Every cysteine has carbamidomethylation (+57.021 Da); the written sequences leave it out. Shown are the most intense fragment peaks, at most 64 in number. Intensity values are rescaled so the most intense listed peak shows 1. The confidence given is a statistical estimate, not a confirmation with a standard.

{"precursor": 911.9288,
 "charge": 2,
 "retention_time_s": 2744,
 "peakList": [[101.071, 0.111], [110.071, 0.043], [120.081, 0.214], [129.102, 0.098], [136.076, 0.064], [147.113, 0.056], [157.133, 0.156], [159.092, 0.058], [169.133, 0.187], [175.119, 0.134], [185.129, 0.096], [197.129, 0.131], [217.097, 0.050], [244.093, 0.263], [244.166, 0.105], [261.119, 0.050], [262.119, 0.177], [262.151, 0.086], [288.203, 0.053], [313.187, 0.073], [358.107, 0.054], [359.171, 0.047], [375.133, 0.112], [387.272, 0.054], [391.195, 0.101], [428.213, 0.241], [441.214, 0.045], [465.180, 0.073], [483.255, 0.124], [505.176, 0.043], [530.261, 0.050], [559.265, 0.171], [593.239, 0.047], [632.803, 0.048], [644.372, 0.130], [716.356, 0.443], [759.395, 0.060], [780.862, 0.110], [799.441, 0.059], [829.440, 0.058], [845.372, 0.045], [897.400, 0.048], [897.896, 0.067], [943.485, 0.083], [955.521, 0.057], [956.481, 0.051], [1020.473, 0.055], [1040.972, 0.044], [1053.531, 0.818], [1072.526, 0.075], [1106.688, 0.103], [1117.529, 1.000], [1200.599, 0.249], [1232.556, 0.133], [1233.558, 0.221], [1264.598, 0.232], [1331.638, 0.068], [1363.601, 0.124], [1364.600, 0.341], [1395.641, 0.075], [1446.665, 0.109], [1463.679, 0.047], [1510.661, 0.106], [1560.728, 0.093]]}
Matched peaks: y(9) = 1117.529; y(9)-CH4SO = 1053.531; y(10)-CH4SO = 1200.599; b(4) = 428.213; y(10) = 1264.598; imm F = 120.081; a(2) = 157.133; y(1) = 175.119; y(5) = 644.372; int. QDM = 375.133; imm Q = 101.071; y(12)-CH4SO = 1446.665; y(12) = 1510.661; b(2) = 185.129; y(11) = 1395.641; b(3) = 313.187; y(11)-CH4SO = 1331.638; y(6) = 759.395; y(8) = 1020.473; y(3) = 387.272; y(2) = 288.203; y(8)-CH4SO = 956.481; y(10)++ = 632.803; int. FPN = 359.171
Sequence: AIQDMFPNM[+15.9949]DQEVIR [0.99]
Modified residues: oxidation on M9; Calculated mass: 1821.8390 Da; Intensity explained: 50%; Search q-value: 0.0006; Source protein: Toll-interacting protein (TOLLIP, Q9H0E2); Location: 236-250; Taxon: Homo sapiens; Residues the ladder does not order: A1-I2, N8-M9, Q11-E12

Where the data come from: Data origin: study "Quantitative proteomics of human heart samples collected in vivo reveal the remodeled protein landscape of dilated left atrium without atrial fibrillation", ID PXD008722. Sample origin: Homo sapiens. Conditions of this sample: material: right atrium biopsy; clinical group: mitral valve regurgitation; fraction: 7. Peptides were produced with trypsin as the protease. For these measurements the instrument was Q Exactive and fragmentation was done by HCD.